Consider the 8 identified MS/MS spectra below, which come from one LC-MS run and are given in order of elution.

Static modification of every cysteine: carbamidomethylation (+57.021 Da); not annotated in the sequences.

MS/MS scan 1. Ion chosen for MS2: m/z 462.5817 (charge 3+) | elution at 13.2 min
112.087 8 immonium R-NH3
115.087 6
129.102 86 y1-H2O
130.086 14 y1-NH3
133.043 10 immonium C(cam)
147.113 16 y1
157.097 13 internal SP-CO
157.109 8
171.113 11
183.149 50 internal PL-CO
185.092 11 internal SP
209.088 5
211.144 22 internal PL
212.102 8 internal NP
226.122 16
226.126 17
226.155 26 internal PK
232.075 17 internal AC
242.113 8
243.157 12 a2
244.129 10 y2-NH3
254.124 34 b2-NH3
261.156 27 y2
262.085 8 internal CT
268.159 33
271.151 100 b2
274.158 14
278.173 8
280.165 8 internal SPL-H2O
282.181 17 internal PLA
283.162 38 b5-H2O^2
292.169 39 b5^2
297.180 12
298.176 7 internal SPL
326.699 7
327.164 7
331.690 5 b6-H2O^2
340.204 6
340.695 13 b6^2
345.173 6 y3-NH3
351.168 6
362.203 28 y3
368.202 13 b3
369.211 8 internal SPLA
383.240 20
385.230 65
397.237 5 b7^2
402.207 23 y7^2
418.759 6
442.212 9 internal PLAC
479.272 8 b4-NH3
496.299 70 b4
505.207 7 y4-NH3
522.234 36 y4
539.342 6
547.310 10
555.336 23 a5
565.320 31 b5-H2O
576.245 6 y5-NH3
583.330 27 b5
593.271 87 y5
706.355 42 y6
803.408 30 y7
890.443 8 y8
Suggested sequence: RNPKSPLACTNK
Posterior probability: 99%
Alternative assignments: none
Modified residues: only the fixed ones | Chemical formula: C57H100N20O18S | Backbone bonds with an ion: 10 of 11 | Residues the ladder does not order: R1-N2

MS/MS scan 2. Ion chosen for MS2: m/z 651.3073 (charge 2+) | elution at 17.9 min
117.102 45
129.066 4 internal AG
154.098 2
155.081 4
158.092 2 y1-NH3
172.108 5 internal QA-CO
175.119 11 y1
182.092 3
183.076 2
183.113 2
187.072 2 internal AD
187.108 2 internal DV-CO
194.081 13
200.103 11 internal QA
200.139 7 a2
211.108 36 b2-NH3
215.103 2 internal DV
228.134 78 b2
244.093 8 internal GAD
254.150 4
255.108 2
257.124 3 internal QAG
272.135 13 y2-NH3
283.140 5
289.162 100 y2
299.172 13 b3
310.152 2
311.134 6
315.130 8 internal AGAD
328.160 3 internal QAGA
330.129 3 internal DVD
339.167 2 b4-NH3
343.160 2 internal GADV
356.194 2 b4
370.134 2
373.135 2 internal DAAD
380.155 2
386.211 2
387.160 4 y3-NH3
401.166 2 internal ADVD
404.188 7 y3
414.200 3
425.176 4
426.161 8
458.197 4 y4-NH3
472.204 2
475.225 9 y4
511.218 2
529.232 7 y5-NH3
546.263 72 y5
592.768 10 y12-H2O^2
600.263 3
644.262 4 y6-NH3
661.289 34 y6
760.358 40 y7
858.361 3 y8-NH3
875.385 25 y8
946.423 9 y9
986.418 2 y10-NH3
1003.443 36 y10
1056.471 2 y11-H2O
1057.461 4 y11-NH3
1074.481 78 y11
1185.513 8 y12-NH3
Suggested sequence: VQAGADVDAADNR
Posterior probability: 99%
Alternative assignments: none
Modified residues: none | Chemical formula: C51H84N18O22 | Backbone bonds with an ion: 11 of 12 | Residues the ladder does not order: V1-Q2

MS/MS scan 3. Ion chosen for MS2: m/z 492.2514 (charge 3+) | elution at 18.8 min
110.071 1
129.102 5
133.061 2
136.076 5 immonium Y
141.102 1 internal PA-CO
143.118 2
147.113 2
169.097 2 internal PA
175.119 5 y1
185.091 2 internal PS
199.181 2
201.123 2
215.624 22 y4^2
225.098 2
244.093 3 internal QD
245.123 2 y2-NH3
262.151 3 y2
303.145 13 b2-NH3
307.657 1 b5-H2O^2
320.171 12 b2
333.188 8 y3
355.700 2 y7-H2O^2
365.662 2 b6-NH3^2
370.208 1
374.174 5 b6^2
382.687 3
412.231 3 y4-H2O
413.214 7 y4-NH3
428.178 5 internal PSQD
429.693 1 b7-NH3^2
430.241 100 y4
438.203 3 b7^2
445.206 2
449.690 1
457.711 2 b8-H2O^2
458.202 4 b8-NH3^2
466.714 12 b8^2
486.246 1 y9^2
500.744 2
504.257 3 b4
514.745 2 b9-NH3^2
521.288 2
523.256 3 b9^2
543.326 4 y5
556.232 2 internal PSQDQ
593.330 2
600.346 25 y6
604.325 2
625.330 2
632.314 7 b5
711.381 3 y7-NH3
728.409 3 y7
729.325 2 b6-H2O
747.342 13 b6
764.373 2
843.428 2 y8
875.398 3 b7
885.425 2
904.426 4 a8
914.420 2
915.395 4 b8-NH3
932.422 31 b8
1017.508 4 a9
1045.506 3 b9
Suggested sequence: YRPSQDQGLPASR
Posterior probability: 99%
Alternative assignments: none
Modified residues: none | Chemical formula: C62H99N21O21 | Backbone bonds with an ion: 10 of 12 | Residues the ladder does not order: Y1-R2, P3-S4

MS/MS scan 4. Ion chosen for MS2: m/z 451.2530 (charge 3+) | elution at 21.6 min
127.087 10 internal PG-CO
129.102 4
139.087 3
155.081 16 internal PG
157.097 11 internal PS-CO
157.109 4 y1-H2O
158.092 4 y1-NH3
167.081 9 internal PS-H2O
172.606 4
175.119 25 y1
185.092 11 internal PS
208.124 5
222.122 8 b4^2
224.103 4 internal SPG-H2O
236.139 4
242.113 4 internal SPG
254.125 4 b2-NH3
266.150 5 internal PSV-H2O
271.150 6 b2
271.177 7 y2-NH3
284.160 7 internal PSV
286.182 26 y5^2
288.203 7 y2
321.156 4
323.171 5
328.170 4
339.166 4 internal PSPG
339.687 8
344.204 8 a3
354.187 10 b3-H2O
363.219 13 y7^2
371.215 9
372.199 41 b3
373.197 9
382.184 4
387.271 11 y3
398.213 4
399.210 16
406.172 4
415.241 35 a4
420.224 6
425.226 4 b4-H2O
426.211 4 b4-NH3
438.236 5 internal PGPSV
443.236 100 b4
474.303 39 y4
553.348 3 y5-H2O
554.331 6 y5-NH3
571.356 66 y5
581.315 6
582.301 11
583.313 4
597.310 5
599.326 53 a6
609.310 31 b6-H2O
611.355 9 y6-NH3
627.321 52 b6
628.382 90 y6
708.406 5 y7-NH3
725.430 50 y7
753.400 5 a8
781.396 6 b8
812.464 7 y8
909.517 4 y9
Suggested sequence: RNTAPSPGPSVIR
Posterior probability: 99%
Alternative assignments: none
Modified residues: none | Chemical formula: C57H98N20O18 | Backbone bonds with an ion: 11 of 12 | Residues the ladder does not order: R1-N2

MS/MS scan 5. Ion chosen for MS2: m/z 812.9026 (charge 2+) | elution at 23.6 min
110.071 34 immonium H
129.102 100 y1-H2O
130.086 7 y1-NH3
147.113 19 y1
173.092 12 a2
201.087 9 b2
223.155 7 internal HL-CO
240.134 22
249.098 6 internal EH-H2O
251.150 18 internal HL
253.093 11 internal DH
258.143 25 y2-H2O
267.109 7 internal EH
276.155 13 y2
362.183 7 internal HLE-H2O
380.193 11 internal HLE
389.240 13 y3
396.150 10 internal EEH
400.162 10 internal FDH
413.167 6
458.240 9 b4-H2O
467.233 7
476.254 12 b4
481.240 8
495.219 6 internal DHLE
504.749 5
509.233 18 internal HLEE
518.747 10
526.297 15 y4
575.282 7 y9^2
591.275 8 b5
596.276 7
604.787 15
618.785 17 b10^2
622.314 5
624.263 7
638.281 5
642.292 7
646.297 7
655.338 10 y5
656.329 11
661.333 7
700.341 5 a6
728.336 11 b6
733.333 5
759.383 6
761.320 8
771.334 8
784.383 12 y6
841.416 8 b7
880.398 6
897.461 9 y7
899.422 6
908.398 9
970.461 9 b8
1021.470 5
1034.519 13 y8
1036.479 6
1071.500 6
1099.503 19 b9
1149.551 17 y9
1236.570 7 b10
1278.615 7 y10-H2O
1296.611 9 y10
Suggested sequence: AEKFDHLEEHLEK
Posterior probability: 99%
Alternative assignments: none
Modified residues: none | Chemical formula: C72H109N19O24 | Backbone bonds with an ion: 11 of 12 | Residues the ladder does not order: A1-E2

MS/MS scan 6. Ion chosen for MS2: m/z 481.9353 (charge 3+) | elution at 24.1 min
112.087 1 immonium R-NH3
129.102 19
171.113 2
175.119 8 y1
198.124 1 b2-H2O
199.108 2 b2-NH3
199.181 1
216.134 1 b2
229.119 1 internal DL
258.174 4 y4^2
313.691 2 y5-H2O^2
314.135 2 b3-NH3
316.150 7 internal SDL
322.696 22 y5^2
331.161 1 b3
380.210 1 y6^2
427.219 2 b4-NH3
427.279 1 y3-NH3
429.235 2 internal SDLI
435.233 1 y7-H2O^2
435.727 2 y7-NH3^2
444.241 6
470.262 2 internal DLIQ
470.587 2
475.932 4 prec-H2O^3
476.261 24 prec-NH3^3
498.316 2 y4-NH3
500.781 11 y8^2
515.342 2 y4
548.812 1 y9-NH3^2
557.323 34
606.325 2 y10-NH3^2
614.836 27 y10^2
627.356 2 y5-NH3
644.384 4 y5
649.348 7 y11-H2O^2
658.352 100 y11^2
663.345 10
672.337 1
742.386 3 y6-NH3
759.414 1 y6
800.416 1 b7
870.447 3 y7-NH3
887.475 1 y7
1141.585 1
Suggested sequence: KSDLIQDEALRR
Posterior probability: 99%
Alternative assignments: none
Modified residues: none | Chemical formula: C60H106N20O21 | Backbone bonds with an ion: 9 of 11 | Residues the ladder does not order: A9-R11

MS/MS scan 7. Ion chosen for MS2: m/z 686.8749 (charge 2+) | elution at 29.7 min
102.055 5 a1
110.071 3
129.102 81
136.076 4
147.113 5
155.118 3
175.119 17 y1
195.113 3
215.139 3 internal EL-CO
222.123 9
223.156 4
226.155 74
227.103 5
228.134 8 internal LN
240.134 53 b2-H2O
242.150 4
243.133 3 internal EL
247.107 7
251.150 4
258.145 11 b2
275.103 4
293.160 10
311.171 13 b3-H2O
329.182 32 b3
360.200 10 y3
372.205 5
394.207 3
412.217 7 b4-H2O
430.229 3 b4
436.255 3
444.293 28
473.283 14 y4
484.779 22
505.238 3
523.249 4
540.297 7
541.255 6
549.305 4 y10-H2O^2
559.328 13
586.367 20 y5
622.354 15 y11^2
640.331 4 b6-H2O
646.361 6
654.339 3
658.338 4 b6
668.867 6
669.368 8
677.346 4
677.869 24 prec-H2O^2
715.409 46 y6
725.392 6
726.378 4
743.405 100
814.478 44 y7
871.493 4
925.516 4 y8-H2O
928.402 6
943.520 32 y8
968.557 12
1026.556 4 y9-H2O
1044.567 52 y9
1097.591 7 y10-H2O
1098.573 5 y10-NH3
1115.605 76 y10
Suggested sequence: EKATEVELLNAR
Posterior probability: 99%
Alternative assignments: none
Modified residues: none | Chemical formula: C58H101N17O21 | Backbone bonds with an ion: 10 of 11 | Residues the ladder does not order: N10-A11

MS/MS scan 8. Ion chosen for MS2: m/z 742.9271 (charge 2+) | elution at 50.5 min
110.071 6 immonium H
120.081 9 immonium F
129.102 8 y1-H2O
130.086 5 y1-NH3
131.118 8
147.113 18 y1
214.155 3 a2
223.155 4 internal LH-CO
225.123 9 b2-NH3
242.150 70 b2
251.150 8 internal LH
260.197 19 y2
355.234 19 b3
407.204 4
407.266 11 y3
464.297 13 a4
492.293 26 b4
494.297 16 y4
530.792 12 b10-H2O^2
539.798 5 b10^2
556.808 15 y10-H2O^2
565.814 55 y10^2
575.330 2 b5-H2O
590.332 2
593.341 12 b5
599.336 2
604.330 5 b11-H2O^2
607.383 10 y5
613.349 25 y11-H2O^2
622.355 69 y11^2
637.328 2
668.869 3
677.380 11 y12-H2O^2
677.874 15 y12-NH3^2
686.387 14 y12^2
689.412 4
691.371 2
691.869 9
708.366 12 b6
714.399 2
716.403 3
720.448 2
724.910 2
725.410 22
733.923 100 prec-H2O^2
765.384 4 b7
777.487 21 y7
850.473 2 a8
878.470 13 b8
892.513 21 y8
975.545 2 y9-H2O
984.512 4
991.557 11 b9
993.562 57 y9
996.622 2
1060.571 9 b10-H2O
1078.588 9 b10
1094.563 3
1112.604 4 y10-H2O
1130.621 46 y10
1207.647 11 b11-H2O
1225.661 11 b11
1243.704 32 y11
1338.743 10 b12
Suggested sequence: LQLHTDGILSFLK
Posterior probability: 99%
Alternative assignments: none
Modified residues: none | Chemical formula: C69H113N17O19 | Backbone bonds with an ion: 12 of 12 | Residues the ladder does not order: none

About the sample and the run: Recorded for this sample: run type: standard. Fragmentation = HCD. The sample consists of synthetic peptides.